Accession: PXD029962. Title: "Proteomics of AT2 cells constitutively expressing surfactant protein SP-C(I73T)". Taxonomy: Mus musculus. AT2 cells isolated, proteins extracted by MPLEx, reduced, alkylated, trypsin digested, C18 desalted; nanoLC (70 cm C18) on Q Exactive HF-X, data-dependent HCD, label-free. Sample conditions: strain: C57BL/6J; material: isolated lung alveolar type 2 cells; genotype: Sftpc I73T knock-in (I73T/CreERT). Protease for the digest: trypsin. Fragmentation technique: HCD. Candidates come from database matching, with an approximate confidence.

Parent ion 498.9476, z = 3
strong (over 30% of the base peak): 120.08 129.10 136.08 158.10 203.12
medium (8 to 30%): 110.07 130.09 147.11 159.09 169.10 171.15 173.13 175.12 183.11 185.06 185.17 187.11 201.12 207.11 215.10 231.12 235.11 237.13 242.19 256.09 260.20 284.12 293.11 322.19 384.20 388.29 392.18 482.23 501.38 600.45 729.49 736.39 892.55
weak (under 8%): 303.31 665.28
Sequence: MVVDSAYEVIKLK
Est. probability: 0.99
Elemental formula: C68H115N15O20S; Error: +3.1 ppm; Bonds covered: 8 of 12; Protein match: L-lactate dehydrogenase B chain (Ldhb, P16125); Location: 234-246; Precursor neutral mass: 1493.821 Da; Order not shown by the fragments: M1-V2, V3-A6
Fragment assignments: 147.11 [y1] | 260.20 [y2] | 388.29 [y3] | 501.38 [y4] | 600.45 [y5] | 729.49 [y6] | 892.55 [y7] | 231.12 [b2] | 129.10 [y1-H2O] | 130.09 [y1-NH3] | 242.19 [y2-H2O] | 203.12 [a2] | 392.18 [internal YEV] | 136.08 [imm Y]